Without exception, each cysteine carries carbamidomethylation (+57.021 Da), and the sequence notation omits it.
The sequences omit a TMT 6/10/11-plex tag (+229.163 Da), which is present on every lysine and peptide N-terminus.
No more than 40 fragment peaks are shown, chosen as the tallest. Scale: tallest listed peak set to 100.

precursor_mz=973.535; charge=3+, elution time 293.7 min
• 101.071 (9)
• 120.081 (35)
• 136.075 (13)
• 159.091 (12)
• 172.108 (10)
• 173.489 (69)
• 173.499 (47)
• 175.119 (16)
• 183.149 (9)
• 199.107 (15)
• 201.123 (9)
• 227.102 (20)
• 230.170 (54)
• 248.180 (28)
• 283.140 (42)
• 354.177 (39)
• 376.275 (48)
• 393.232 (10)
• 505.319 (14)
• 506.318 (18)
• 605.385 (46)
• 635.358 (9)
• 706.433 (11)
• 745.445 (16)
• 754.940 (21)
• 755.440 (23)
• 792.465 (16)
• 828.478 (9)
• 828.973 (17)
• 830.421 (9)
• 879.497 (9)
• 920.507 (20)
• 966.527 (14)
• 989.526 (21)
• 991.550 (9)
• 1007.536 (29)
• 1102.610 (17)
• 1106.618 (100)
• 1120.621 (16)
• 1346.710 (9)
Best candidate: YLVWESLPEPGQAIPTYAVTSVLR, probable
Modifications: only the fixed ones
Calculated monoisotopic mass: 2917.5792 Da
Explained intensity: 51%
Bond coverage: 9 of 23
Measured neutral mass: 2917.583 Da
Ions assigned: 175.12 (y1), 1106.62 (y10), 393.23 (b1), 506.32 (b2), 605.39 (b3), 920.51 (b5), 1007.54 (b6), 1120.62 (b7), 1346.71 (b9), 991.55 (y9-H2O), 989.53 (b6-H2O), 1102.61 (b7-H2O), 283.14 (internal PGQ), 354.18 (internal PGQA), 101.07 (imm Q), 136.08 (imm Y), 159.09 (imm W), 230.17 (tag ion)

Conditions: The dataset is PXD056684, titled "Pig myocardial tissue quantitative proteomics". This sample is of Sus scrofa domesticus origin. The sample: strain: Large White; material: myocardial tissue. The proteins had been digested by trypsin. Recorded with HCD fragmentation (instrument: Orbitrap Fusion).